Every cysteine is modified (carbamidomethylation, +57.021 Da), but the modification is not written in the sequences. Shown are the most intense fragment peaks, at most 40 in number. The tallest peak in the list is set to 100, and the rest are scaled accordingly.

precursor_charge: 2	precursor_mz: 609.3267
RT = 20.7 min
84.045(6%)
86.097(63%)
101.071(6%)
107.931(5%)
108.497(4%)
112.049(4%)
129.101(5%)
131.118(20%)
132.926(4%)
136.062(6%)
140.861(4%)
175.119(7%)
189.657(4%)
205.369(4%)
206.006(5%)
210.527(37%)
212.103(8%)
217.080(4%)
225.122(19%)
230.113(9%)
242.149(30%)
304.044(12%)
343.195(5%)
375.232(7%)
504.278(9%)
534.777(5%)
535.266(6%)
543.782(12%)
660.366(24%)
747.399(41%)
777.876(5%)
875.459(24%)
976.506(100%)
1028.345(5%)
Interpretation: IQTQSGVESIR
Estimated confidence: 0.99
Mods: none
Calculated mass: 1216.6412 Da
Backbone bonds with an ion: 7 of 10
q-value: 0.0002
Protein match: FUSE-binding protein 2 / KH-type splicing regulatory protein (FUBP2, A0A125YI48)
Protein positions: 778-788
Protein's organism: Toxoplasma gondii
Neutral mass: 1216.639 Da
Annotated peaks:
175.12 y1
375.23 y3
504.28 y4
660.37 y6
747.40 y7
875.46 y8
976.51 y9
242.15 b2
343.20 b3
543.78 y10-H2O++
225.12 b2-NH3
212.10 internal-QT-H2O
217.08 internal-ES
230.11 internal-QT
84.05 imm(E-H2O)
86.10 imm(L/I)
101.07 imm(Q)

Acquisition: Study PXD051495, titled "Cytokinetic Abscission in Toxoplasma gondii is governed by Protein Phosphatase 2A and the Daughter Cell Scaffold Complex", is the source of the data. The sample was taken from Toxoplasma gondii. For digestion, trypsin was used. The instrument was Q Exactive HF.